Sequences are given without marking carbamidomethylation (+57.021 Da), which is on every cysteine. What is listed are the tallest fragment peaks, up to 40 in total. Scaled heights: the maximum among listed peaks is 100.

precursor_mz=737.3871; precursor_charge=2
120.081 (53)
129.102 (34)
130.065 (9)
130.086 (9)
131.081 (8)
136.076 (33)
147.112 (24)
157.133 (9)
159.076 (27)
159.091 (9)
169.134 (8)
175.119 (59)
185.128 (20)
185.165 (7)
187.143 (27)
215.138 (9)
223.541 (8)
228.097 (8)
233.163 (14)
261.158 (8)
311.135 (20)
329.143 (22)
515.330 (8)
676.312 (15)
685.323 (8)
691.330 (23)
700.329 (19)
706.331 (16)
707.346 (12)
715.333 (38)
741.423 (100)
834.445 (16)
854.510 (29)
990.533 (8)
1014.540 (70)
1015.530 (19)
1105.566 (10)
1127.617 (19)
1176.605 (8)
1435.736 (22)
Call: SASTLCLPEVGLAR
Estimated probability: 0.99
Modified residues: only the fixed ones | Formula: C62H108N18O21S | Matched intensity: 48% | Bond coverage: 7 of 13 | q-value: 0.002
Fragment assignments:
131.081 a2
157.133 int LA-CO
159.076 b2
175.119 y1
185.128 int LA
187.143 int TL-CO
215.138 int TL
228.097 b3-H2O
329.143 b4-H2O
515.330 y5
741.423 y7
854.510 y8
1014.540 y9
1127.617 y10

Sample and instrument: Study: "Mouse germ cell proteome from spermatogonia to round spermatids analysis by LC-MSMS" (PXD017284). Sampled organism(s): Mus musculus. Experimental condition: material: male germ cells; fraction: fraction 4. The digestion used trypsin. Instrument: Q Exactive HF (fragmentation by HCD).